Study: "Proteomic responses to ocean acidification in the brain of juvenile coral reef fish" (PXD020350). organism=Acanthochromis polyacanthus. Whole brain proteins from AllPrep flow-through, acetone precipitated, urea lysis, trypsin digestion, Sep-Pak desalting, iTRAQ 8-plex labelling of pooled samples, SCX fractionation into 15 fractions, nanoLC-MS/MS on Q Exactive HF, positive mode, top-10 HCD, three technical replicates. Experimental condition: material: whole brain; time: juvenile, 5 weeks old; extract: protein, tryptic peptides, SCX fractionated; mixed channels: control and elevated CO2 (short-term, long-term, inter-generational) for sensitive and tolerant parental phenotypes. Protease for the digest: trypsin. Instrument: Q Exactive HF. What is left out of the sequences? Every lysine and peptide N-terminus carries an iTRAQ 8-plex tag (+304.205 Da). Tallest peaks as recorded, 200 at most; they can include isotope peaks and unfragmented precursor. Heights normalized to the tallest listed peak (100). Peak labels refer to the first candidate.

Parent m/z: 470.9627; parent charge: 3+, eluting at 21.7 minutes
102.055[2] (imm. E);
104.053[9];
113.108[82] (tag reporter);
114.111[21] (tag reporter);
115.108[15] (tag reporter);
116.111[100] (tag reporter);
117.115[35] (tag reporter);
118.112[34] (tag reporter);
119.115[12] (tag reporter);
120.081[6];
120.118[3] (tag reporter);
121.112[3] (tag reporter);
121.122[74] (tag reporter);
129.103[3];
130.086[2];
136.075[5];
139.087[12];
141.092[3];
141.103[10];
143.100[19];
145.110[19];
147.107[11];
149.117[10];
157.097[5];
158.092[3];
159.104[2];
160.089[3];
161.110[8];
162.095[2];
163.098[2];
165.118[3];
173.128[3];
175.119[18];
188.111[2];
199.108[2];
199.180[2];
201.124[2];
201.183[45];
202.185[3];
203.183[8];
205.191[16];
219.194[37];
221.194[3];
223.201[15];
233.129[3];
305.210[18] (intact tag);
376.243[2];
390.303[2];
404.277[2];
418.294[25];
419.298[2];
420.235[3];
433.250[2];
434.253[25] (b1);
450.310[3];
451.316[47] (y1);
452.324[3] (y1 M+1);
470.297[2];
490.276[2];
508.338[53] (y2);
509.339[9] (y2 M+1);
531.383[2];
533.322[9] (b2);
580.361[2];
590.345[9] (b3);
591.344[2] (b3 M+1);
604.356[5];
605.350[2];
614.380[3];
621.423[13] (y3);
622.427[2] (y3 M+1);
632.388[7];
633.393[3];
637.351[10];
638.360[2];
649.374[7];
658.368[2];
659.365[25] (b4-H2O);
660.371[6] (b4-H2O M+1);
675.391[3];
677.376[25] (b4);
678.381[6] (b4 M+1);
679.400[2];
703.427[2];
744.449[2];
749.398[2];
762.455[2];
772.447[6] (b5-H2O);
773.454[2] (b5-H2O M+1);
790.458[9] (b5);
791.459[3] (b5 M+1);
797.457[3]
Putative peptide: EVGSIIGK
Probability: 0.99
Formula: C49[13C]14H111N15[15N]2O18
Error: -2.9 ppm
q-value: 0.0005